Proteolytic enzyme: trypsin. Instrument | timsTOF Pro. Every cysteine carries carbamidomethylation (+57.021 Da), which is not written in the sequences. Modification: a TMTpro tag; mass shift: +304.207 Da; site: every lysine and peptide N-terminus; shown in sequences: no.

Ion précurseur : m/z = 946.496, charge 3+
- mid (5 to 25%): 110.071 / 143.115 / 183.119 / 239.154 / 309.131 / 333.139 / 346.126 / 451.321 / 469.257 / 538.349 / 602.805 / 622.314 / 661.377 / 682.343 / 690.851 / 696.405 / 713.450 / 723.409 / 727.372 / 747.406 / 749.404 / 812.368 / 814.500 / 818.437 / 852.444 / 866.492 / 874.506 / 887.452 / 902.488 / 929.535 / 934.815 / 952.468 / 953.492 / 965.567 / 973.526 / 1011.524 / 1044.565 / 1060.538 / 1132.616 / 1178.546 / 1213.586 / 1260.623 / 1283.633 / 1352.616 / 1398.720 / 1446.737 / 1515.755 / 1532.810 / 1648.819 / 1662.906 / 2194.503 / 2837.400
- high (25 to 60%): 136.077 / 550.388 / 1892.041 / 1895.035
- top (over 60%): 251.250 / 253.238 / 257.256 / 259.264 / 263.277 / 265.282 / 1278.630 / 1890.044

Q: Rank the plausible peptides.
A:
#1 YAPSETGPNGISAEVMDTYVK [0.90]

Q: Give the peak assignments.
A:
mz,ion
136.08,immonium Y
451.32,y1
550.39,y2
713.45,y3
814.50,y4
852.44,b5
929.54,y5
953.49,b6
1260.62,b10-H2O
1278.63,b10
1446.74,y10

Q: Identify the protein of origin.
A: Phosphatidylinositol 3-kinase catalytic subunit type 3 (Pik3c3, A0A8C2QGI2), residues 707 to 727; it is shared, with other genes numbering 1.

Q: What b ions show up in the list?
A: b5, b6 and b10.

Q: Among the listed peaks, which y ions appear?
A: y1, y2, y3, y4, y5 and y10.